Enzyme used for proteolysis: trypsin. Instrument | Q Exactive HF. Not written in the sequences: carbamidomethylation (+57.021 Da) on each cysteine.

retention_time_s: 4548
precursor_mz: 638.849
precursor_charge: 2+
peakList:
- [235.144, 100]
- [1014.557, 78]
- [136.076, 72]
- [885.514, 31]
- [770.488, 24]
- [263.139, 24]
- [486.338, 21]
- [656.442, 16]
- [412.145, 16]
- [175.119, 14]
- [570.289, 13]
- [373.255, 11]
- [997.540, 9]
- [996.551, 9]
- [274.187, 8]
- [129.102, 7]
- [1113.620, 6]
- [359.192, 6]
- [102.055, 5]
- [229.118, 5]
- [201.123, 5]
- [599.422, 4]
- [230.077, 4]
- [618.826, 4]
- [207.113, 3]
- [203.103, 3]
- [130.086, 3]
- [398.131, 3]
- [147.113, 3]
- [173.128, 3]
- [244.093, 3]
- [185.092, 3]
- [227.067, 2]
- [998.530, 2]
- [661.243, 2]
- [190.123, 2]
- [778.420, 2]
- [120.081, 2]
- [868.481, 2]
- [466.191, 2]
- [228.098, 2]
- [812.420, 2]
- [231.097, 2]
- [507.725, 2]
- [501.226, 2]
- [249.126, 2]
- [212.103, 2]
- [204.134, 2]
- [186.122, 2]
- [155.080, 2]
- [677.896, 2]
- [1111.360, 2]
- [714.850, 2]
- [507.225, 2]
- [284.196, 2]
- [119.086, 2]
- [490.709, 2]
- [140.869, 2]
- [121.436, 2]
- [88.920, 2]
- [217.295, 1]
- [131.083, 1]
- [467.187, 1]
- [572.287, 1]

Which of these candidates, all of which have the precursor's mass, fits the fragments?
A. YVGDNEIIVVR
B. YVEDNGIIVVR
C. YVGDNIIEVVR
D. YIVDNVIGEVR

The answer is B, YVEDNGIIVVR. Matched b and y ions stand at 8 for A, 11 for B, 6 for C and 3 for D.

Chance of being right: 99%
Peak identities:
  175.119 y1
  274.187 y2
  373.255 y3
  486.338 y4
  599.422 y5
  656.442 y6
  770.488 y7
  885.514 y8
  1014.557 y9
  1113.620 y10
  263.139 b2
  868.481 y8-NH3
  996.551 y9-H2O
  997.540 y9-NH3
  661.243 b6-NH3
  235.144 a2
  201.123 internal VE-CO
  229.118 internal VE
  230.077 internal DN
  284.196 internal GII
  102.055 E immonium
  136.076 Y immonium